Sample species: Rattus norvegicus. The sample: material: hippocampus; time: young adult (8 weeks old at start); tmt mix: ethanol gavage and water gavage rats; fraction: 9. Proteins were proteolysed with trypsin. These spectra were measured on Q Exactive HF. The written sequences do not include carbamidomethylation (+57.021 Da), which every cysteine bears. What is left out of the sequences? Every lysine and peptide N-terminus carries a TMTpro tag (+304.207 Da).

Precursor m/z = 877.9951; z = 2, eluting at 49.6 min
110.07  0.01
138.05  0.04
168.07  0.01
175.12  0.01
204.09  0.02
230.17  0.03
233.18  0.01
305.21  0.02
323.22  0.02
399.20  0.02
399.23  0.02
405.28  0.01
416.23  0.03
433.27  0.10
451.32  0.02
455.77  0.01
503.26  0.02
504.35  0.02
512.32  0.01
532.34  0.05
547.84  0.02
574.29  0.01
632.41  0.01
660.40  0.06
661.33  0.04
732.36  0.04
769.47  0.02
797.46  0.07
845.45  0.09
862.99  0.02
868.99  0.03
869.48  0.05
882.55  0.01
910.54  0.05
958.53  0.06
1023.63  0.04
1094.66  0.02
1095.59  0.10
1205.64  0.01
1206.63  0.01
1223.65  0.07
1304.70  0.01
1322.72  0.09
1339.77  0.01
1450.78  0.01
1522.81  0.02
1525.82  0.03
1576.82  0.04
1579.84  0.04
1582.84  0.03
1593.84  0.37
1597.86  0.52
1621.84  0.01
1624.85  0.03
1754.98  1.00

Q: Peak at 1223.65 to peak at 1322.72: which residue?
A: Observed difference: 99.07. Matching residue: valine (V). Residue mass: 99.07.

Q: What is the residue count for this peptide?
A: Residue count: 14.

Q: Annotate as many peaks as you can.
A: 1754.98 [p] | 1095.59 [y11] | 433.27 [b1] | 845.45 [y9] | 1322.72 [y13] | 1223.65 [y12] | 797.46 [b4] | 660.40 [b3] | 958.53 [y10] | 532.34 [b2] | 869.48 [p-NH3 2+] | 910.54 [b5] | 732.36 [y8] | 661.33 [y7] | 1023.63 [b6] | 416.23 [y4] | 868.99 [p-H2O 2+] | 305.21 [intact tag] | 399.20 [y4-NH3] | 769.47 [a4] | 1094.66 [b7] | 503.26 [y5] | 504.35 [a2] | 547.84 [b7 2+] | 110.07 [immonium H] | 405.28 [a1] | 632.41 [a3] | 175.12 [y1] | 1339.77 [b10] | 1206.63 [y12-NH3] | 1304.70 [y13-H2O] | 882.55 [a5] | 574.29 [y6] | 1205.64 [y12-H2O]

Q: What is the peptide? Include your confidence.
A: {"QVQHILASASPSGR": "very strong"}

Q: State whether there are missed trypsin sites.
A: No site was missed.

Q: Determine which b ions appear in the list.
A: b1, b2, b3, b4, b5, b6, b7 and b10.

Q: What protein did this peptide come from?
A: Protein transport protein Sec31A (Sec31a, Q9Z2Q1), residues 179 to 192.